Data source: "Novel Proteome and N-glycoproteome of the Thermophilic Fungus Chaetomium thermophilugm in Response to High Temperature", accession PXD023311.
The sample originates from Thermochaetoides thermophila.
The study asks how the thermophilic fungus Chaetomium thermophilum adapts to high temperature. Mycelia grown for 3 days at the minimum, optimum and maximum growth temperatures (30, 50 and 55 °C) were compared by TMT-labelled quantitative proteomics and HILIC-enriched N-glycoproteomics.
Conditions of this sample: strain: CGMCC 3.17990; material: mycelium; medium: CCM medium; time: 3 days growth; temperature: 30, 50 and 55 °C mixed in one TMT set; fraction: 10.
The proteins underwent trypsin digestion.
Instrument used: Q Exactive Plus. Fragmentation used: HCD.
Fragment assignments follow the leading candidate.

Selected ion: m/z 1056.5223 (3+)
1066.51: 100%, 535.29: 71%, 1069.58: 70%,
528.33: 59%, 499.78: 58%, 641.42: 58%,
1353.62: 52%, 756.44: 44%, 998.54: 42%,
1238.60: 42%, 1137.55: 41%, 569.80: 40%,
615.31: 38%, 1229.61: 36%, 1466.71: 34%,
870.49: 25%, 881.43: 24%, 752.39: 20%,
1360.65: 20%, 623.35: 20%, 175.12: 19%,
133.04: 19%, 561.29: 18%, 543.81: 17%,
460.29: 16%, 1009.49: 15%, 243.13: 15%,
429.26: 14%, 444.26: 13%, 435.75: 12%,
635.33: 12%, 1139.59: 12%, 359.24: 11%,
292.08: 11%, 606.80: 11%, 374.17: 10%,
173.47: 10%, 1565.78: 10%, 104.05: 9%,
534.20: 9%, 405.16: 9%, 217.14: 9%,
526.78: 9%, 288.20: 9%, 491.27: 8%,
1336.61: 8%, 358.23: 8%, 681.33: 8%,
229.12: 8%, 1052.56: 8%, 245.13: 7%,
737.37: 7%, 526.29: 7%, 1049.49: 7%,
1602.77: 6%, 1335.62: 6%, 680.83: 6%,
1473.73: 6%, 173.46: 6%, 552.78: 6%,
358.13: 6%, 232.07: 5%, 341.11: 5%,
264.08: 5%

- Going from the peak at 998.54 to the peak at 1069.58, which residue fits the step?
  Measured gap 71.04 versus residue mass 71.04: a match to alanine (A).

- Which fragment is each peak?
  - 175.12: y1 +R
- 288.20: y2 +L
- 359.24: y3 +A
- 460.29: y4 +T
- 623.35: y5 +Y
- 752.39: y6 +E
- 881.43: y7 +E
- 1009.49: y8 +Q
- 1066.51: y9 +G
- 1137.55: y10 +A
- 1238.60: y11 +T
- 1353.62: y12 +D
- 1466.71: y13 +L
- 1565.78: y14 +V
- 358.23: b1 +[TMT6plex]-Q
- 429.26: b2 +A
- 528.33: b3 +V
- 641.42: b4 +I
- 756.44: b5 +D
- 870.49: b6 +N
- 998.54: b7 +Q
- 1069.58: b8 +A
- 1229.61: b9 +C[Carbamidomethyl]
- 1360.65: b10 +M
- 1473.73: b11 +L
- 1602.77: b12 +E
- 1049.49: y9-NH3
- 1335.62: y12-H2O
- 1052.56: b8-NH3
- 217.14: internal ML-CO
- 229.12: internal ID
- 232.07: internal AC[Carbamidomethyl]
- 243.13: internal LE
- 245.13: internal ML
- 264.08: internal C[Carbamidomethyl]M-CO
- 292.08: internal C[Carbamidomethyl]M
- 358.13: internal DNQ
- 374.17: internal MLE
- 405.16: internal C[Carbamidomethyl]ML
- 534.20: internal C[Carbamidomethyl]MLE
- 104.05: Imm-M
- 133.04: Imm-C(cam)
- 1336.61: y12-H2O iso1

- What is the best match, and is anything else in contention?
  [TMT6plex]-QAVIDNQAC[Carbamidomethyl]MLEVLDTAGQEEYTALR (99%)

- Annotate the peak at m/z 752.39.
  It is y6 at m/z 752.39: the last 6 residues (EYTALR), charge 1+.

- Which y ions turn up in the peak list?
  y1, y2, y3, y4, y5, y6, y7, y8, y9, y10, y11, y12, y13 and y14.

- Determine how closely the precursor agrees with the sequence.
  The m/z calculates to 1056.5232, so the error is -0.8 ppm.

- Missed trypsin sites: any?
  The peptide contains none.